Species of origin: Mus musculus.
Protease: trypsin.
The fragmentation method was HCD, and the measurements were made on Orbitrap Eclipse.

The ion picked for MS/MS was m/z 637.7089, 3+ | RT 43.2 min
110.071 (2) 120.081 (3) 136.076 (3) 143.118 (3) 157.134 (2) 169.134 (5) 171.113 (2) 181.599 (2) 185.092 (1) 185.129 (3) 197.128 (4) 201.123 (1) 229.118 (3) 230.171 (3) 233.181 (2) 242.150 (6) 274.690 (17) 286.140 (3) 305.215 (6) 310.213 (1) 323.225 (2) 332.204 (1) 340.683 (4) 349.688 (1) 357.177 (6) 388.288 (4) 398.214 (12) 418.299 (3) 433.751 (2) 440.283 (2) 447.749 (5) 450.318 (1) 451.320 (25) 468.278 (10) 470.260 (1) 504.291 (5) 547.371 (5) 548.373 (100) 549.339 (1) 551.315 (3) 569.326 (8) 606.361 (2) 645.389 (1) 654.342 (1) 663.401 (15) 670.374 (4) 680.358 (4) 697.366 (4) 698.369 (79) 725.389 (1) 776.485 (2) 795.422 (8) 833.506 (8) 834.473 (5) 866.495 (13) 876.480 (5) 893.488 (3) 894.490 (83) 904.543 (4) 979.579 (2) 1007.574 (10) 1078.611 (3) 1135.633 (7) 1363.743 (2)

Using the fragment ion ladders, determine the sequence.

Taking the precursor at m/z 637.7089 with its charge of 3+, we get a neutral mass of 1910.105 Da.

y series, C-terminal end first, starting from the mass of water plus a proton (19.018):
y1 451.320: +432.302 = K(+304.21)
y2 548.373: +97.053 = P
y3 663.401: +115.028 = D
y4 776.485: +113.084 = L/I
y5 833.506: +57.021 = G
y6 904.543: +71.037 = A
MH+ minus the last y ion: 1006.57 = a gap, left open

For the b series, read from the N-terminus and start from a proton (1.007):
b1 468.278: +467.271 = Y with the terminal +304.21
b2 569.326: +101.048 = T
b3 698.369: +129.043 = E
b4 795.422: +97.053 = P
b5 894.490: +99.068 = V
b6 1007.574: +113.084 = L/I
b7 1078.611: +71.037 = A
b8 1135.633: +57.022 = G
b10 1363.743: +228.110 = a gap, perhaps D + L/I, or E + V, or M + P
From the final b ion to the whole peptide (MH+ minus water): 529.36 = a gap, perhaps K(+304.21) + P

Result: [+304.2071]-YTEPVIAGLDPK[+304.2071], 1910.101 Da (calculated). Note that the steps do not separate L from I.

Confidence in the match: very high
Ion assignments:
y2: 548.37
b5: 894.49
b3: 698.37
y1: 451.32
y2(2+): 274.69
y3: 663.40
a5: 866.50
b1: 468.28
b6: 1007.57
y5: 833.51
b4: 795.42
b2: 569.33
b8: 1135.63
internal IAG: 242.15
internal AGLD: 357.18
cleaved tag: 305.22
internal PV-28: 169.13
b5-18: 876.48
y6: 904.54
internal PV: 197.13
a3: 670.37
b3-18: 680.36
internal IA: 185.13
internal GL-28: 143.12
internal GLD: 286.14
b7: 1078.61
immonium Y: 136.08
b2-18: 551.32
internal LD: 229.12
a6: 979.58
internal GL: 171.11
y4: 776.49
b10: 1363.74
internal IA-28: 157.13
a1: 440.28
internal PVI: 310.21
y3-18: 645.39
y3(2+): 332.20
internal LD-28: 201.12